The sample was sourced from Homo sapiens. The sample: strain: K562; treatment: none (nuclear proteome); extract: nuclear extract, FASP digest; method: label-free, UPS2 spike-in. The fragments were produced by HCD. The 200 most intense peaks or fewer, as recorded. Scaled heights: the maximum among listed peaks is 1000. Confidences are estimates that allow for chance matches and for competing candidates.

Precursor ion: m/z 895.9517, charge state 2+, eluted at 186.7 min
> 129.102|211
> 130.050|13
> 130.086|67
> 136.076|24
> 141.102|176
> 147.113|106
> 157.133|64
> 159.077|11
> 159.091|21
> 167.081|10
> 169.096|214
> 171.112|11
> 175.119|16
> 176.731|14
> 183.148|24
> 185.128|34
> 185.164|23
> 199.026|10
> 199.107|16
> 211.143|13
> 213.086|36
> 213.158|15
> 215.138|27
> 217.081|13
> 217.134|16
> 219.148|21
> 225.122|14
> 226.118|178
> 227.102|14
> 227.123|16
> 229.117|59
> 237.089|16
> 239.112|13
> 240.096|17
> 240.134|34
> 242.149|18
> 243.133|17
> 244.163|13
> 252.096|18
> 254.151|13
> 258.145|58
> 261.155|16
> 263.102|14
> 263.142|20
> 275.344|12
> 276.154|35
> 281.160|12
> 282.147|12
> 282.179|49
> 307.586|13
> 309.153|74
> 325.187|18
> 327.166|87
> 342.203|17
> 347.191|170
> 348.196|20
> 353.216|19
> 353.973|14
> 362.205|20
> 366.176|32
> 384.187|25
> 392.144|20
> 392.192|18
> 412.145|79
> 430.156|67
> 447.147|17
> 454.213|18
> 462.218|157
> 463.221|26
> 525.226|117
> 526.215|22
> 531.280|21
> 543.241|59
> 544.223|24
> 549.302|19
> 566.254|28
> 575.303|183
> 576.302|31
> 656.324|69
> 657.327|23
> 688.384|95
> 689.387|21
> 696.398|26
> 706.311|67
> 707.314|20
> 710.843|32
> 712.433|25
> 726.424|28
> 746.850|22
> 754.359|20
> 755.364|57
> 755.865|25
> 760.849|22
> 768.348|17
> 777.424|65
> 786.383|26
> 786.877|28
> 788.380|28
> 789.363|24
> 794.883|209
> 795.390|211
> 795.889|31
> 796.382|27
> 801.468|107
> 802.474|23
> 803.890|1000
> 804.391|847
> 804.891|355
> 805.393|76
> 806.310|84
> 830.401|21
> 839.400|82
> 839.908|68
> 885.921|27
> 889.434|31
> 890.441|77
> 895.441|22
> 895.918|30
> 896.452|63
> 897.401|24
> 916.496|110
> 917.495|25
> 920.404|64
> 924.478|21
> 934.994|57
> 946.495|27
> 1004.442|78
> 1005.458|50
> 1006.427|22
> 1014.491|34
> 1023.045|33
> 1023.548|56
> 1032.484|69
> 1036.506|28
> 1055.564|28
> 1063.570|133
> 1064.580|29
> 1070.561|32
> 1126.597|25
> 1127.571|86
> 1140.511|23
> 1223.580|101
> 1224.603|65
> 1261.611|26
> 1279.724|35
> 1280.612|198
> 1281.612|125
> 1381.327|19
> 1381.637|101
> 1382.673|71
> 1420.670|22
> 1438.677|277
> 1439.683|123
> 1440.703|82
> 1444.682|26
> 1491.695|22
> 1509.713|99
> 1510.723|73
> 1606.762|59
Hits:
1. LAPAGTGC[+57.0215]FDLLLDAEK (confidence 99%)
Modifications: carbamidomethylation on C8 | Elemental formula: C79H127N19O26S | Mass error: -1.8 ppm | From protein: DNA-directed RNA polymerase II subunit RPB1 (POLR2A, P24928) | Organism: Homo sapiens
Peaks accounted for: 147.11 y1; 276.15 y2; 347.19 y3; 462.22 y4; 575.30 y5; 688.38 y6; 801.47 y7; 916.50 y8; 1063.57 y9; 1223.58 y10; 1280.61 y11; 1438.68 y13; 1509.71 y14; 755.36 y14 2+; 1606.76 y15; 803.89 y15 2+; 839.40 y16 2+; 185.13 b2; 282.18 b3; 353.22 b4; 129.10 y1-H2O; 130.09 y1-NH3; 258.15 y2-H2O; 1420.67 y13-H2O; 710.84 y13-H2O 2+; 1491.70 y14-H2O; 746.85 y14-NH3 2+; 794.88 y15-H2O 2+; 830.40 y16-H2O 2+; 157.13 a2; 141.10 int. AP-CO; 159.08 int. GT; 169.10 int. AP; 226.12 int. PAG; 229.12 int. DL; 240.13 int. APA; 263.10 int. FD; 327.17 int. PAGT; 342.20 int. DLL; 384.19 int. PAGTG; 227.12 int. PAG 13C; 348.20 y3 13C; 463.22 y4 13C; 576.30 y5 13C; 689.39 y6 13C; 755.87 y14 2+ 13C; 795.39 y15-H2O 2+ 13C; 795.89 y15-H2O 2+ 13C2; 802.47 y7 13C; 804.39 y15 2+ 13C; 804.89 y15 2+ 13C2; 805.39 y15 2+ 13C3; 839.91 y16 2+ 13C; 917.50 y8 13C; 1064.58 y9 13C; 1281.61 y11 13C; 1439.68 y13 13C; 1510.72 y14 13C